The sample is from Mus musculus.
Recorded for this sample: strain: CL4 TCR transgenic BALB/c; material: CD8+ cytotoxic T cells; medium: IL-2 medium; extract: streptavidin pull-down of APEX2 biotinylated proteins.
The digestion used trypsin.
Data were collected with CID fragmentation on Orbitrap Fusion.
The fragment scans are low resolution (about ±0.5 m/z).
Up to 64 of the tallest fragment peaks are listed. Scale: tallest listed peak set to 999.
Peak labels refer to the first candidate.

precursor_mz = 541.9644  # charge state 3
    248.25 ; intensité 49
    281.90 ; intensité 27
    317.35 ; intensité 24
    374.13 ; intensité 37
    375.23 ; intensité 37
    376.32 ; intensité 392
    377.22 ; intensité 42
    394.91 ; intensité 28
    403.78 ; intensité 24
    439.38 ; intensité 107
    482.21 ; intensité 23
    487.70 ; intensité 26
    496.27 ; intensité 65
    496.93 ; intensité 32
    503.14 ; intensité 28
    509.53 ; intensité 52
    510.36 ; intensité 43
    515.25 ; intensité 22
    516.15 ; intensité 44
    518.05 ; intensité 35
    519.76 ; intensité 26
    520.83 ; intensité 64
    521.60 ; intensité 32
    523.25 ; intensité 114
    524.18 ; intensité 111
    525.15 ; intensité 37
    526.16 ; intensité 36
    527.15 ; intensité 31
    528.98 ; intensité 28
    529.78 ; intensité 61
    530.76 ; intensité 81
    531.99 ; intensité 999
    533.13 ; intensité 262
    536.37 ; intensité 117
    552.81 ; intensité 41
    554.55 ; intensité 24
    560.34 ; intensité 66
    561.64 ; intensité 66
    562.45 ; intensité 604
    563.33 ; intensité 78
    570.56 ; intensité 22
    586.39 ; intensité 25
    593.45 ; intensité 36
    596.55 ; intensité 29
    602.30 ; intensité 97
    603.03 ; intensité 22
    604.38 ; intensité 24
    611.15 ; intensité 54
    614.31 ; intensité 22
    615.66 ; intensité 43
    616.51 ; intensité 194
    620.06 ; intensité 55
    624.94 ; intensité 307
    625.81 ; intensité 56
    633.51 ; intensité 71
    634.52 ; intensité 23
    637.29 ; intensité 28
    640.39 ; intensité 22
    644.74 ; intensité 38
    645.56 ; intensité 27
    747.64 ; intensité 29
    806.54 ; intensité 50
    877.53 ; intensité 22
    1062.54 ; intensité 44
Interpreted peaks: 376.32 y1, 377.22 y1 iso1, 439.38 b7++, 523.25 b9-H2O++ or b9-NH3++, 531.99 b9++, 536.37 precursor-H2O+++, 562.45 y2, 563.33 y2 iso1, 624.94 b10++, 633.51 y3, 634.52 y3 iso1, 747.64 y4, 806.54 b6, 877.53 b7, 1062.54 b9
Putative IDs:
- [+229.1629]-TSGTTEANAWK[+229.1629] (prob. 99%)
PTMs: a TMT 6/10/11-plex tag on the N-terminus and a TMT 6/10/11-plex tag on K11
Share of listed intensity explained: 56%
Bond coverage: 5 of 10
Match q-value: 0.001
Protein match: Streptavidin (P22629)
Position in protein: 135-145
Taxon: Streptomyces avidinii
Cleavage: one end was not made by the enzyme